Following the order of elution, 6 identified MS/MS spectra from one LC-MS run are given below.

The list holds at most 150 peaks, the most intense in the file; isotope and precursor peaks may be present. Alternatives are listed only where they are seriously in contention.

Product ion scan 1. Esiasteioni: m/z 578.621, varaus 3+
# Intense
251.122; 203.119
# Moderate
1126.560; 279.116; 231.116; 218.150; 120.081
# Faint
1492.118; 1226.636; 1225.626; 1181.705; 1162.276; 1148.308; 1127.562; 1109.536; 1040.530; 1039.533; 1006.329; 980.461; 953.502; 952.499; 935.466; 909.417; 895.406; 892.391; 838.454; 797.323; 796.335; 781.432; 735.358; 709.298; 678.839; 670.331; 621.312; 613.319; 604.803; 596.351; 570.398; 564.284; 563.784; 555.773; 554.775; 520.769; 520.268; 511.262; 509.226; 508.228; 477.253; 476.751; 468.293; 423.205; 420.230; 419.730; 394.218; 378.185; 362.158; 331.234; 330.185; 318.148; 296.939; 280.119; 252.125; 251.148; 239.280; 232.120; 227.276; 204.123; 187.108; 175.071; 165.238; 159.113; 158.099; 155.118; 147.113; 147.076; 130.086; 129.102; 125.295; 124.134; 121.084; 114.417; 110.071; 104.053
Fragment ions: y1 +K at 147.113, y2 +A at 218.150, y3 +I at 331.234, y4 +H at 468.293, y5 +Q at 596.351, y7 +GQ at 781.432, y8 +G at 838.454, y8²⁺ at 419.730, y9 +N at 952.499, y9²⁺ at 476.751, y10 +S at 1039.533, y10²⁺ at 520.268, y11 +S at 1126.560, y11²⁺ at 563.784, y12 +V at 1225.626, y12²⁺ at 613.319, y13²⁺ +M at 678.839, b2 +FM at 279.116, b3 +V at 378.185, b4 +M at 509.226, y1-H2O at 129.102, y1-NH3 at 130.086, y9-NH3 at 935.466, y10-H2O²⁺ at 511.262, y11-NH3 at 1109.536, y11-H2O²⁺ at 554.775, y12-NH3²⁺ at 604.803, y13-NH3²⁺ at 670.331, a2 at 251.122, int(SS-CO) at 147.076, int(VS-CO) at 159.113, int(SS) at 175.071, int(VS) at 187.108, int(MV-CO) at 203.119, int(MV) at 231.116, int(HI) at 251.148, int(MVS) at 318.148, int(VMV) at 330.185, int(MVM) at 362.158, Imm-M at 104.053, Imm-H at 110.071, Imm-F at 120.081, Imm-F 13C at 121.084, int(MV-CO) 13C at 204.123, int(MV) 13C at 232.120, a2 13C at 252.125, b2 13C at 280.119, y8²⁺ 13C at 420.230, y9²⁺ 13C at 477.253, y10²⁺ 13C at 520.769, y11²⁺ 13C at 564.284, y9 13C at 953.502, y10 13C at 1040.530, y11 13C at 1127.562, y12 13C at 1226.636
Sequence: FMVMVSSNGGQQHIAK [confident, 99%]
Neutral mass: 1732.841 Da

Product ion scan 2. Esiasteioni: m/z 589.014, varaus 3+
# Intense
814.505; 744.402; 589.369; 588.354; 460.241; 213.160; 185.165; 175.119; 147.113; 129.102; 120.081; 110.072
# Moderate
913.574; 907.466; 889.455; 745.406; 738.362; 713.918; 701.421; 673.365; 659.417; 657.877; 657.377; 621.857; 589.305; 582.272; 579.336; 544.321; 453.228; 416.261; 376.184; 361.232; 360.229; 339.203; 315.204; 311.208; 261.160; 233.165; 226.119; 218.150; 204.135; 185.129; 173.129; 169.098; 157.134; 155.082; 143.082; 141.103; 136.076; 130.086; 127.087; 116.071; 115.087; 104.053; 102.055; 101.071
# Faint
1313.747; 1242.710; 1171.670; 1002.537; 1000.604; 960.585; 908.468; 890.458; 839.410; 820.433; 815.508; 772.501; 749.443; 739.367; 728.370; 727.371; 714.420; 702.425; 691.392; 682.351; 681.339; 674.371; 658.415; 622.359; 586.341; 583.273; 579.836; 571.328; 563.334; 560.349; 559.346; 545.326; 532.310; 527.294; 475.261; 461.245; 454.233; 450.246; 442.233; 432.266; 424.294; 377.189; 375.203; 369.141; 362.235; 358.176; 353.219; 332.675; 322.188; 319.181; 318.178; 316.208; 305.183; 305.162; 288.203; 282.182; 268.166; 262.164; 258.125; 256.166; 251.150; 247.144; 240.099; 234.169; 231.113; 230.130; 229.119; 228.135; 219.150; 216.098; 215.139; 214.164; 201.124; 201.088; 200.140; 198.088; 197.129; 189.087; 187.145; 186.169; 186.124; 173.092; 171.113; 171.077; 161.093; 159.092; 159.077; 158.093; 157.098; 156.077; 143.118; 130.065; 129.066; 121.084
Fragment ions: y1 +K at 147.113, y4 +PSE at 460.241, y6 +LK at 701.421, y7 +I at 814.505, y8 +V at 913.574, y9 +S at 1000.604, y11 +GN at 1171.670, y11²⁺ at 586.341, y12 +A at 1242.710, y12²⁺ at 621.857, y13 +A at 1313.747, y13²⁺ at 657.377, y14²⁺ +L at 713.918, y15²⁺ +A at 749.443, y16³⁺ +P at 532.310, b2 +LG at 171.113, b3 +P at 268.166, b4 +A at 339.203, y1-H2O at 129.102, y1-NH3 at 130.086, y3-H2O²⁺ at 173.092, y4-H2O at 442.233, a2 at 143.118, a4 at 311.208, int(GPA) at 226.119, int(ALA) at 256.166, int(PAL) at 282.182, int(PALA) at 353.219, int(GNSV) at 358.176, Imm-E at 102.055, y4 13C at 461.245, y12²⁺ 13C at 622.359, y13²⁺ 13C at 657.877, y6 13C at 702.425, y14²⁺ 13C at 714.420, y7 13C at 815.508
Sequence: LGPALAAGNSVILKPSEK [confident, 99%]
Neutral mass: 1764.020 Da

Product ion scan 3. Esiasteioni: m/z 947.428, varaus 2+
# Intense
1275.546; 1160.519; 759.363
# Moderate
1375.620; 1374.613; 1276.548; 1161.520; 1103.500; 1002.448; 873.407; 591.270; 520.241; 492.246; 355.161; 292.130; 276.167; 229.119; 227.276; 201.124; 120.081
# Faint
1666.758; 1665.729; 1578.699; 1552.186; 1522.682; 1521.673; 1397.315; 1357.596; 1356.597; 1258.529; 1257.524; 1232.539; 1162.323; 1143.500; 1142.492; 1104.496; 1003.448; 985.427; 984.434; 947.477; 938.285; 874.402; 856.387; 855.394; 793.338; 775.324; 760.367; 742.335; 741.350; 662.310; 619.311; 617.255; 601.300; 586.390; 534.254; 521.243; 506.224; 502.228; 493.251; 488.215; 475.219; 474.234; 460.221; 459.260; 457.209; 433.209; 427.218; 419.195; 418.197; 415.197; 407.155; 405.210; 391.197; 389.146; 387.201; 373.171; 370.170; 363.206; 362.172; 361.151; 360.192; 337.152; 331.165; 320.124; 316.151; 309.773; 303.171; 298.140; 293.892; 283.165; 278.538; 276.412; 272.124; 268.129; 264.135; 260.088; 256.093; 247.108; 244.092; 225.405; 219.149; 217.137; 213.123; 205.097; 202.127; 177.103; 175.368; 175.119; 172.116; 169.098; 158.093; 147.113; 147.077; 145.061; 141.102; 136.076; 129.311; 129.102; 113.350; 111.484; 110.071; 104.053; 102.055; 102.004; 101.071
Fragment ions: y1 +R at 175.119, y2 +T at 276.167, y3 +E at 405.210, y4 +E at 534.254, y5 +G at 591.270, y6 +A at 662.310, y7 +P at 759.363, y8 +N at 873.407, y9 +E at 1002.448, y10 +T at 1103.500, y11 +G at 1160.519, y12 +D at 1275.546, y13 +V at 1374.613, y14 +F at 1521.673, y15 +G at 1578.699, y16 +S at 1665.729, b2 +DL at 229.119, b3 +S at 316.151, b4 +G at 373.171, b5 +F at 520.241, b6 +V at 619.311, b12 at 1232.539, y1-NH3 at 158.093, y3-H2O at 387.201, y7-H2O at 741.350, y7-NH3 at 742.335, y8-H2O at 855.394, y8-NH3 at 856.387, y9-H2O at 984.434, y9-NH3 at 985.427, y11-NH3 at 1143.500, y12-H2O at 1257.524, y13-H2O at 1356.597, b3-H2O at 298.140, b4-H2O at 355.161, b5-H2O at 502.228, b6-H2O at 601.300, a2 at 201.124, a5 at 492.246, int(PA-CO) at 141.102, int(SG) at 145.061, int(PA) at 169.098, int(GF-CO) at 177.103, int(GF) at 205.097, int(EN) at 244.092, int(VDG) at 272.124, int(SGF) at 292.130, int(FVD) at 362.172, int(SGFV) at 391.197, int(GFVD) at 419.195, Imm-E at 102.055, Imm-F at 120.081, a2 13C at 202.127, a5 13C at 493.251, b5 13C at 521.243, y7 13C at 760.367, y8 13C at 874.402, y9 13C at 1003.448, y10 13C at 1104.496, y11 13C at 1161.520, y12-H2O 13C at 1258.529, y12 13C at 1276.548, y13-H2O 13C at 1357.596, y13 13C at 1375.620, y14 13C at 1522.682
Sequence: DLSGFVDGTENPAGEETR [confident, 99%]
Neutral mass: 1892.841 Da

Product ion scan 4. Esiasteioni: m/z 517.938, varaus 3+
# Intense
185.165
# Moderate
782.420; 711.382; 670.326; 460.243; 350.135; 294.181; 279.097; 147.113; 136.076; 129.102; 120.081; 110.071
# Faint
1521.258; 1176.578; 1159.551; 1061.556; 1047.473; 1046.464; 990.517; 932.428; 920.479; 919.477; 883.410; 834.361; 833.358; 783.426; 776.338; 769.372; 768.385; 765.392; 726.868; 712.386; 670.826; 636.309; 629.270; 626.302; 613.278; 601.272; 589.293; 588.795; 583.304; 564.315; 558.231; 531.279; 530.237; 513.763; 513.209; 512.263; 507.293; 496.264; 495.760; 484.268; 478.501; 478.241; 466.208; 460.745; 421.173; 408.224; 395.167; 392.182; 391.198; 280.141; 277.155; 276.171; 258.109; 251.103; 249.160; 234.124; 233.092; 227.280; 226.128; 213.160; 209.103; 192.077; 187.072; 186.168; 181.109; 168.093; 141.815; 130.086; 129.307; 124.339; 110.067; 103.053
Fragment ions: y1 +K at 147.113, y2 +F at 294.181, y3 +N at 408.224, y4 +V at 507.293, y5 +G at 564.315, y6 +F at 711.382, y7 +A at 782.420, y8 +H at 919.477, y8²⁺ at 460.243, y9 +A at 990.517, y9²⁺ at 495.760, y10 +A at 1061.556, y10²⁺ at 531.279, y11 +D at 1176.578, y11²⁺ at 588.795, y12²⁺ +Y at 670.326, y13²⁺ +I at 726.868, b2 +VI at 213.160, y1-H2O at 129.102, y1-NH3 at 130.086, y2-H2O at 276.171, y2-NH3 at 277.155, y3-NH3 at 391.198, y7-NH3 at 765.392, y11-NH3 at 1159.551, a2 at 185.165, prec-NH3³⁺ at 512.263, int(AH-CO) at 181.109, int(DA) at 187.072, int(AH) at 209.103, int(YD-CO) at 251.103, int(DAA) at 258.109, int(YD) at 279.097, int(AAH) at 280.141, int(YDA) at 350.135, int(IYD) at 392.182, int(DAAH) at 395.167, int(YDAA) at 421.173, Imm-H at 110.071, Imm-F at 120.081, Imm-Y at 136.076, a2 13C at 186.168, y8²⁺ 13C at 460.745, y9²⁺ 13C at 496.264, y11²⁺ 13C at 589.293, y12²⁺ 13C at 670.826, y6 13C at 712.386, y7 13C at 783.426, y8 13C at 920.479
Sequence: VIYDAAHAFGVNFK [confident, 99%]
Neutral mass: 1550.792 Da

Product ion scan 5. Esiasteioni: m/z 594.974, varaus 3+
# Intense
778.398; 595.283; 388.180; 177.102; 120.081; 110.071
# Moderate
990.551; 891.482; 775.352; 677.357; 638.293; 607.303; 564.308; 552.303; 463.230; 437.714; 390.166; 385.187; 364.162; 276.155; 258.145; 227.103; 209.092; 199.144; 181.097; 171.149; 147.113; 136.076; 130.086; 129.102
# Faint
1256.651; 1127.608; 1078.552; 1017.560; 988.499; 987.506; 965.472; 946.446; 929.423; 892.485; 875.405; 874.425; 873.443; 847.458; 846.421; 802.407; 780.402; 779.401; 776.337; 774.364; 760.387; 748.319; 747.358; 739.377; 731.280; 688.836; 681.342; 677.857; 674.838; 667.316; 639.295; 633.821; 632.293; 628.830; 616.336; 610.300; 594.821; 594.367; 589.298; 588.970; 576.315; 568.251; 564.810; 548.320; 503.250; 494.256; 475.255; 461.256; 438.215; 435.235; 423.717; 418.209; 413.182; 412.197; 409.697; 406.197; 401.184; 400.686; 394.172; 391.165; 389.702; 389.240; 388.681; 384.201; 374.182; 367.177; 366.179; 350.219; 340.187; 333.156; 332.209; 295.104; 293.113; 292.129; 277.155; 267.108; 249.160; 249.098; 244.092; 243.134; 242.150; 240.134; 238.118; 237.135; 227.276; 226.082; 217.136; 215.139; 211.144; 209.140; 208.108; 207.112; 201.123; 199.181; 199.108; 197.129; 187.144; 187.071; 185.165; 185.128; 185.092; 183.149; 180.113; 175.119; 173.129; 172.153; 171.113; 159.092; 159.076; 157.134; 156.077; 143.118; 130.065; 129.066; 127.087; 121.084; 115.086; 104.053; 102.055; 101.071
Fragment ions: y1 +K at 147.113, y2 +E at 276.155, y3 +L at 389.240, y4 +Y at 552.303, y5 +E at 681.342, y6 +P at 778.398, y6²⁺ at 389.702, y7 +L at 891.482, y8 +V at 990.551, y9 +H at 1127.608, y9²⁺ at 564.308, y10 +E at 1256.651, y10²⁺ at 628.830, y11²⁺ +P at 677.357, y1-H2O at 129.102, y1-NH3 at 130.086, y2-H2O at 258.145, y6-H2O at 760.387, b2-H2O at 208.108, b2-NH3 at 209.092, b4-H2O at 412.197, b4-NH3 at 413.182, b6-H2O at 638.293, b7-H2O at 775.352, b7-NH3 at 776.337, b7-H2O²⁺ at 388.180, b8-H2O at 874.425, b8-NH3 at 875.405, b8-H2O²⁺ at 437.714, b9-H2O at 987.506, b9-H2O²⁺ at 494.256, b11-H2O²⁺ at 607.303, b12-H2O²⁺ at 688.836, a1 at 101.071, prec-H2O³⁺ at 588.970, int(LP-CO) at 183.149, int(PE-CO) at 199.108, int(HV-CO) at 209.140, int(LP) at 211.144, int(LE-CO) at 215.139, int(PE) at 227.103, int(HV) at 237.135, int(LE) at 243.134, int(EH-H2O) at 249.098, int(YL-CO) at 249.160, int(EH) at 267.108, int(YL) at 277.155, int(EY) at 293.113, int(LPE) at 340.187, int(HVL) at 350.219, int(PEH) at 364.162, int(EHV) at 366.179, int(PEY) at 390.166, int(EYL) at 406.197, int(PEHV) at 463.230, int(LPEY) at 503.250, int(PEHVL) at 576.315, int(PEYLE) at 632.293, Imm-E at 102.055, Imm-H at 110.071, Imm-F at 120.081, Imm-Y at 136.076, Imm-F 13C at 121.084, b7-H2O²⁺ 13C at 388.681, b8-H2O²⁺ 13C at 438.215, y9²⁺ 13C at 564.810, b6-H2O 13C at 639.295, y11²⁺ 13C at 677.857, y6 13C at 779.401, y6 13C2 at 780.402, y7 13C at 892.485
Sequence: QPGFPEHVLPEYLEK [confident, 99%]
Neutral mass: 1781.900 Da

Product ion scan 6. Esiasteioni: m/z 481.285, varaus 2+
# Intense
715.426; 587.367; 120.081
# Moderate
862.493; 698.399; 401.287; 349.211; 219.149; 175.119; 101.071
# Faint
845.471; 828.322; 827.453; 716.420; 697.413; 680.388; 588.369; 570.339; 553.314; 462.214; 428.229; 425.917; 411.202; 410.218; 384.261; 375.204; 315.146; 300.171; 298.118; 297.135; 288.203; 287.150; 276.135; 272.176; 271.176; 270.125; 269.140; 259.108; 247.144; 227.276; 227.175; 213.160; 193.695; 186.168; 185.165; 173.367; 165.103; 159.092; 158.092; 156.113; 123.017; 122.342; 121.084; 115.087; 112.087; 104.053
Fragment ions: y1 +R at 175.119, y2 +L at 288.203, y3 +L at 401.287, y4 +W at 587.367, y5 +Q at 715.426, y6 +F at 862.493, b2 +VF at 247.144, b3 +Q at 375.204, y1-NH3 at 158.092, y2-NH3 at 271.176, y3-NH3 at 384.261, y4-NH3 at 570.339, y5-NH3 at 698.399, y6-NH3 at 845.471, a2 at 219.149, int(LL) at 227.175, int(WL-CO) at 272.176, int(FQ) at 276.135, int(QW-CO) at 287.150, int(WL) at 300.171, int(QW) at 315.146, int(QWL) at 428.229, int(FQW) at 462.214, Imm-Q at 101.071, Imm-R-NH3 at 112.087, Imm-F at 120.081, Imm-W at 159.092, Imm-F 13C at 121.084, y4 13C at 588.369
Sequence: VFQWLLR [confident, 99%]
Neutral mass: 960.555 Da

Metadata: Proteolytic enzyme: trypsin. How were the ions fragmented? By HCD.